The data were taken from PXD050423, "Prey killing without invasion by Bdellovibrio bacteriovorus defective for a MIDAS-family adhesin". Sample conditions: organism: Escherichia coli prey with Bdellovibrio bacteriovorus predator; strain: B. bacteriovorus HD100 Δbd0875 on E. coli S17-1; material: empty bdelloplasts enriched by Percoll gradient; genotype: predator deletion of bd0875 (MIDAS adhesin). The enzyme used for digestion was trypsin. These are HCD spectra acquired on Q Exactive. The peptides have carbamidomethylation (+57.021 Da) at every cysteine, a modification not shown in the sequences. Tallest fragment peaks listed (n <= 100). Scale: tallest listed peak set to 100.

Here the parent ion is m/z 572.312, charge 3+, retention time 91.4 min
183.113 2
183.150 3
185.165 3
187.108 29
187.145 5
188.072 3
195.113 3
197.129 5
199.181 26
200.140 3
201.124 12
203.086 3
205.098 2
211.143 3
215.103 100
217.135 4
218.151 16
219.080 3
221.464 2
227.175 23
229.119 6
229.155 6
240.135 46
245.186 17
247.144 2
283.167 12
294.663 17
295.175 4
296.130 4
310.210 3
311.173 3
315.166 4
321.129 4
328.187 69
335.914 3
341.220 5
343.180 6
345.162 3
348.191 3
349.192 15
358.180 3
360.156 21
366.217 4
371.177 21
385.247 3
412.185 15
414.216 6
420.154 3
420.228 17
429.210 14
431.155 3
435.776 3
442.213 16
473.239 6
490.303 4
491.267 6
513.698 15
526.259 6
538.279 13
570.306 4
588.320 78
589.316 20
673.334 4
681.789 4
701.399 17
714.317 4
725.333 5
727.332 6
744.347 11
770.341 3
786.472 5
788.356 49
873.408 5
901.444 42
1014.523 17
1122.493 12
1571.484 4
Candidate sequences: {"KADNPFDLLLPAAMAK": "50%", "KADNPFDLILPAAMAK": "50%"}
The I/L forms fit the peaks equally well.
Observed mass: 1713.914 Da
Assigned peaks (first sequence): {"588.320": "y6", "788.356": "b7", "240.135": "internal PAA", "901.444": "b8", "371.177": "internal PAAM", "360.156": "internal PFD", "294.663": "y6^2", "701.399": "y7", "420.228": "y4", "1014.523": "b9", "218.151": "y2", "442.213": "internal PAAMA", "412.185": "b4-NH3", "349.192": "y3", "429.210": "b4", "201.124": "y2-NH3", "526.259": "b5", "473.239": "internal PFDL", "491.267": "y5", "315.166": "b3", "673.334": "b6", "770.341": "b7-H2O", "345.162": "internal AAMA", "200.140": "b2", "183.113": "b2-NH3"}